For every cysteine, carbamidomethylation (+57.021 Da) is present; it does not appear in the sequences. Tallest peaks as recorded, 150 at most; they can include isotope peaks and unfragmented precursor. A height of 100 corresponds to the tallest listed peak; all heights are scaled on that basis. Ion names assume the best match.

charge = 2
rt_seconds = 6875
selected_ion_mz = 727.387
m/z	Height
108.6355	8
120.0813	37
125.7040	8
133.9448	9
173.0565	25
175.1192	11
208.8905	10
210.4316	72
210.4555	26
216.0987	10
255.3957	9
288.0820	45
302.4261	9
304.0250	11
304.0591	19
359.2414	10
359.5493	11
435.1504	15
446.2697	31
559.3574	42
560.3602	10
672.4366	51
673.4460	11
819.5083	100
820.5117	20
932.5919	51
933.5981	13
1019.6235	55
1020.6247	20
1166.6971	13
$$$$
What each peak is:
175.1192 → y1 +R
359.2414 → y3 +LA
446.2697 → y4 +S
559.3574 → y5 +I
672.4366 → y6 +L
819.5083 → y7 +F
932.5919 → y8 +L
1019.6235 → y9 +S
1166.6971 → y10 +F
173.0565 → b2 +DG
288.0820 → b3 +D
435.1504 → b4 +F
120.0813 → imm F
560.3602 → y5 isotope
673.4460 → y6 isotope
820.5117 → y7 isotope
933.5981 → y8 isotope
1020.6247 → y9 isotope
Candidate: DGDFSLFLISLAR, 99%
Modified residues: none; Molecular formula: C67H104N16O20; Source protein: HEAT repeat-containing protein (TGME49_295040, A0A125YVL8); Protein positions: 45-57; Species: Toxoplasma gondii; Measured neutral mass: 1452.759 Da

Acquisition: The sample material stems from Toxoplasma gondii. Peptides were produced with trypsin as the protease. For these measurements the instrument was Q Exactive HF.